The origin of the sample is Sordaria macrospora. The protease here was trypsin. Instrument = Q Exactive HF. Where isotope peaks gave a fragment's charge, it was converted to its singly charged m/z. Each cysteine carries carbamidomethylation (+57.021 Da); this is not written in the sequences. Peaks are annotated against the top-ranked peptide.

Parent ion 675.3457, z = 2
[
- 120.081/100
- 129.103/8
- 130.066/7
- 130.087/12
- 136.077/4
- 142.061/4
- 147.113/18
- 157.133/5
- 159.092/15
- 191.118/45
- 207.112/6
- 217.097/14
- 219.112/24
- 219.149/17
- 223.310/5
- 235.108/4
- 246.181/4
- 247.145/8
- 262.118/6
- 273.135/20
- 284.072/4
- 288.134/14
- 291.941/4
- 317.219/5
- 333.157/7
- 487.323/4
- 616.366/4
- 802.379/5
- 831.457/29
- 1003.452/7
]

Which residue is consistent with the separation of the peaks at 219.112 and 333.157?
The separation is 114.045, consistent with asparagine (N) at residue mass 114.043.

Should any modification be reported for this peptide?
None.

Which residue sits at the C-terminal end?
Lysine (K)

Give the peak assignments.
120.081,immonium F
129.103,y1-H2O
130.087,y1-NH3
147.113,y1
159.092,immonium W
191.118,a2
219.112,b2
246.181,y2
262.118,int FN
317.219,y3
333.157,b3
487.323,y5
616.366,y6
831.457,y9

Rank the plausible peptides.
#1 AFNWGTGEAVAVK	high